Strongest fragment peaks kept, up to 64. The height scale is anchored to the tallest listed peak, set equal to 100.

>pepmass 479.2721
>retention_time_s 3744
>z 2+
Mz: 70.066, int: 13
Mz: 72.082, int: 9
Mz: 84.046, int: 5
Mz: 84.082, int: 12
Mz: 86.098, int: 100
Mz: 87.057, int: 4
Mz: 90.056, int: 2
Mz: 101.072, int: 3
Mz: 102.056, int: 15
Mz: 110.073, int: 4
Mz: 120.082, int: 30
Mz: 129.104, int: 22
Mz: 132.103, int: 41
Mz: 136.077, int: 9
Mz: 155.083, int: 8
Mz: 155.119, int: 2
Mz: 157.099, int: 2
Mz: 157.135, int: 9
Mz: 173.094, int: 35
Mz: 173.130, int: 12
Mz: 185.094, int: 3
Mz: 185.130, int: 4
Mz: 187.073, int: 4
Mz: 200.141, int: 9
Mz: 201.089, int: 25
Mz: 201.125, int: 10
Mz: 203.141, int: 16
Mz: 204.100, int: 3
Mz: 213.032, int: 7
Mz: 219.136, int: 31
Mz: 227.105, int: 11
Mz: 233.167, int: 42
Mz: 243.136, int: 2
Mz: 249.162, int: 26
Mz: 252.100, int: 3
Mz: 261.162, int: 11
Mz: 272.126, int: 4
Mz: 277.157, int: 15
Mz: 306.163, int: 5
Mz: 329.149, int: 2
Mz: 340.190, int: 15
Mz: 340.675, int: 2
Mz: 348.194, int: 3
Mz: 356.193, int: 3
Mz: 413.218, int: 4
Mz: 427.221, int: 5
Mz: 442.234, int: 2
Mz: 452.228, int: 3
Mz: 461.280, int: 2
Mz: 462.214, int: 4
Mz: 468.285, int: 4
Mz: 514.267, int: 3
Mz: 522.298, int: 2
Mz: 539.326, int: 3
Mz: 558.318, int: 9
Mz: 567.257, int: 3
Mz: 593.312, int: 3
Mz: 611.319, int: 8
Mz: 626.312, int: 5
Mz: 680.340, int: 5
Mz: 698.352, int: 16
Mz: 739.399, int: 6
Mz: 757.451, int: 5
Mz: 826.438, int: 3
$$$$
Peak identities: 132.10 -> y1 +L | 219.14 -> y2 +S | 558.32 -> y5 +PEL | 757.45 -> y7 +AK | 201.09 -> b2 +AE | 272.13 -> b3 +A | 739.40 -> b7 | 826.44 -> b8 +S | 201.13 -> y2-H2O | 173.09 -> a2 | 200.14 -> AK internal | 227.11 -> PE internal | 243.14 -> EL internal | 340.19 -> PEL internal | 427.22 -> PELS internal | 468.29 -> KPEL internal | 70.07 -> P immonium | 84.05 -> E-H2O immonium | 84.08 -> K-NH3 immonium | 86.10 -> L/I immonium | 102.06 -> E immonium
Likeliest peptide: AEAKPELSL
Est. probability: 99%
Backbone bonds with an ion: 5 of 8
Protein: Isoamyl acetate-hydrolyzing esterase 1 homolog (IAH1, Q2TAA2)
Residues: 234-242
Organism: Homo sapiens
Precursor neutral mass: 956.530 Da

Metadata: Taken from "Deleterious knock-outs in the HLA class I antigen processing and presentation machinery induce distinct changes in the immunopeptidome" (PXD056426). The specimen is from Homo sapiens. The analysis was done without digesting the sample with a protease. MS instrument: Q Exactive HF | fragmentation: HCD.